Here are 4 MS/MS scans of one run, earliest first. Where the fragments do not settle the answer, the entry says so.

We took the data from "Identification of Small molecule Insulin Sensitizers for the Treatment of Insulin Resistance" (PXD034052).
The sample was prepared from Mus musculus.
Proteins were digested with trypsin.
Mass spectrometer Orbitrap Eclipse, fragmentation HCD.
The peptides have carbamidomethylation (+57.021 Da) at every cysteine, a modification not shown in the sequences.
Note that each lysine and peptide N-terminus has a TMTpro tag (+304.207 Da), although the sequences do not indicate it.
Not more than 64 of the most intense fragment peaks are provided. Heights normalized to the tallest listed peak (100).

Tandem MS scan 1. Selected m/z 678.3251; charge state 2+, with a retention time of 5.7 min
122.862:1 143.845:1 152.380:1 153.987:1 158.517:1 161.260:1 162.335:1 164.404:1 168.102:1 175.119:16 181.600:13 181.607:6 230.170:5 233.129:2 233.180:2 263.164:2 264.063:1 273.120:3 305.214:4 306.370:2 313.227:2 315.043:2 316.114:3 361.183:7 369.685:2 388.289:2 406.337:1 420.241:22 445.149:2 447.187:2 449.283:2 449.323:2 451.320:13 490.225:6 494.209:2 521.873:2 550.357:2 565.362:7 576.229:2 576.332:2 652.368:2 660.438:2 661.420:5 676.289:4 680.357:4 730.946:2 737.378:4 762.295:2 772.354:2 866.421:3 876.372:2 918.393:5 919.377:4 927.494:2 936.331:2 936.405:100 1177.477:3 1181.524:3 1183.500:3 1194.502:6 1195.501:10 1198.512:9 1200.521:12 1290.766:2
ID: DPYGEEADR, leaning, 80%
Labelled peaks: y1 at 175.119; y2-NH3 at 273.120; whole tag at 305.214; internal GEE at 316.114; y3 at 361.183; b1 at 420.241; internal PYGE at 447.187; y4 at 490.225; internal PYGEE at 576.229; a3 at 652.368; y6 at 676.289; b3 at 680.357; b4 at 737.378; b5 at 866.421; y8-H2O at 918.393; y8-NH3 at 919.377; y8 at 936.405; b8 at 1181.524

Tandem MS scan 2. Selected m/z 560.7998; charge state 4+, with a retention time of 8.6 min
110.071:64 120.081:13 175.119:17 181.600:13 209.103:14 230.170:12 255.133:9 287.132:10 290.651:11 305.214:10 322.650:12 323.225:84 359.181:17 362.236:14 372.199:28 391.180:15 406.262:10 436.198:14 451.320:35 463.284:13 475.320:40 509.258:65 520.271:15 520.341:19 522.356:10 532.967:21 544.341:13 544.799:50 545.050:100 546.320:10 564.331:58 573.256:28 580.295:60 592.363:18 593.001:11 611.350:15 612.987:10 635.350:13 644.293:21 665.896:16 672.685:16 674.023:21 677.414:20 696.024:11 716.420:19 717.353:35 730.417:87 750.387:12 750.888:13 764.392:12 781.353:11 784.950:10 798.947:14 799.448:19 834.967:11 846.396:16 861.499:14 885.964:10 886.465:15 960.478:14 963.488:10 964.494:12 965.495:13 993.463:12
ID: no peptide assigned

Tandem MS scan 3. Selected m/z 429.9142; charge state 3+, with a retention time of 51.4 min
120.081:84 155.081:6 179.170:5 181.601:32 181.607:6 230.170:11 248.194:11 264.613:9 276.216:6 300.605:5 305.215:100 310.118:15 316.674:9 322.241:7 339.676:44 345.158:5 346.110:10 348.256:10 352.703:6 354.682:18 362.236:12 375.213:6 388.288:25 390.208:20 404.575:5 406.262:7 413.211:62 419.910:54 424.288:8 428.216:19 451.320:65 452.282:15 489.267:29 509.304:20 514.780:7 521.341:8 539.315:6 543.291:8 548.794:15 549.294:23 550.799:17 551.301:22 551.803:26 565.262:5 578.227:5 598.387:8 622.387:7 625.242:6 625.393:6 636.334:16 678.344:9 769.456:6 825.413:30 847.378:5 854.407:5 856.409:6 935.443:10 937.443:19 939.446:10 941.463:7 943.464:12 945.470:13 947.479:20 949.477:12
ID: no confident match

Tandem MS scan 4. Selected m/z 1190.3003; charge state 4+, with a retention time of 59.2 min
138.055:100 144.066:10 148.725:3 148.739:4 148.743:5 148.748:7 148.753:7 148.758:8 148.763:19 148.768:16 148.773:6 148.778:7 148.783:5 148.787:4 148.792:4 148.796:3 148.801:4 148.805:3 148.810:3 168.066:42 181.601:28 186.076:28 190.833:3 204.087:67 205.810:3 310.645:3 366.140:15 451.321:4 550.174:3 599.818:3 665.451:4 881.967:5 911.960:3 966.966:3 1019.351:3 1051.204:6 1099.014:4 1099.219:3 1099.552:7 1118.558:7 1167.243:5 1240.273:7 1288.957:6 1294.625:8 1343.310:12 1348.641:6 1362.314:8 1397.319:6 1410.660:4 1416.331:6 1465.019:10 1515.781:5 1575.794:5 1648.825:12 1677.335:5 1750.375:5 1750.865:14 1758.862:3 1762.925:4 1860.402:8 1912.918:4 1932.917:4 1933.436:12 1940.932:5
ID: not identified